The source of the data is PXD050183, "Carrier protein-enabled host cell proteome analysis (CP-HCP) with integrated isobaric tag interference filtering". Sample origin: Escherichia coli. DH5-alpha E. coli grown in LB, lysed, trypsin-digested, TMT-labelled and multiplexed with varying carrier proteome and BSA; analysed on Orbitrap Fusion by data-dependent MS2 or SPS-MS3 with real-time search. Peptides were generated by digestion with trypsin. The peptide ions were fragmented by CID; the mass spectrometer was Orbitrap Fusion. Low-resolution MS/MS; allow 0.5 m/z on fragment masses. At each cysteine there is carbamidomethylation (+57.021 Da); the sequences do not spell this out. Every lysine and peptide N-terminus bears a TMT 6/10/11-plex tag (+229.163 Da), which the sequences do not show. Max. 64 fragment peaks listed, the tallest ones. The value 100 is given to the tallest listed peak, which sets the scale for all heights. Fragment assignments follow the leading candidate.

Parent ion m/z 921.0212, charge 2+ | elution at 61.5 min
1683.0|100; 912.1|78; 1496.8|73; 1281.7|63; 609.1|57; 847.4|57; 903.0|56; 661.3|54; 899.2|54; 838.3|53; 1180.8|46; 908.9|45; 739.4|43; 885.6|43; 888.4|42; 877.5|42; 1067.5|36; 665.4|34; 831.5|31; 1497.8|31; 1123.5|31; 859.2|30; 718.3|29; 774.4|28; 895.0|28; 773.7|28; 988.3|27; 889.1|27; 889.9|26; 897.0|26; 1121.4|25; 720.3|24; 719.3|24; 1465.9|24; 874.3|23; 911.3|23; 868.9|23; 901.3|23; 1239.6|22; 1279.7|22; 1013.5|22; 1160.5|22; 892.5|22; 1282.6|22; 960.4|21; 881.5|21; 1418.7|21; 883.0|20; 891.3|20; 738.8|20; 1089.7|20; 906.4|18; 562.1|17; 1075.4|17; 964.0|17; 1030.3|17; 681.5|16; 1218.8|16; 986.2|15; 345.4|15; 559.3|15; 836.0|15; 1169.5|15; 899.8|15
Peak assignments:
681.5  y4
911.3  y6 +TE
1067.5  y8 +GV
1180.8  y9 +I
1279.7  y10 +V
1497.8  y12 +SM
562.1  b3 +NSM
661.3  b4 +V
774.4  b5 +I
831.5  b6 +G
1160.5  b9 +VTE
1465.9  b12 +GFT
1013.5  b8-H2O
912.1  precursor-H2O(2+)
Assignment: NSMVIGVTEGFTK - very high
Elemental formula: C76[13C]8H139N17[15N]2O24S
Error: +5.9 ppm
Matched intensity: 23%
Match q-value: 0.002
Protein match: Large ribosomal subunit protein uL6 (rplF, P0AG57)
Cleavage: one end was not made by the enzyme
Order not fixed by the main ion series: S2-M3, T8-E9, G10-T12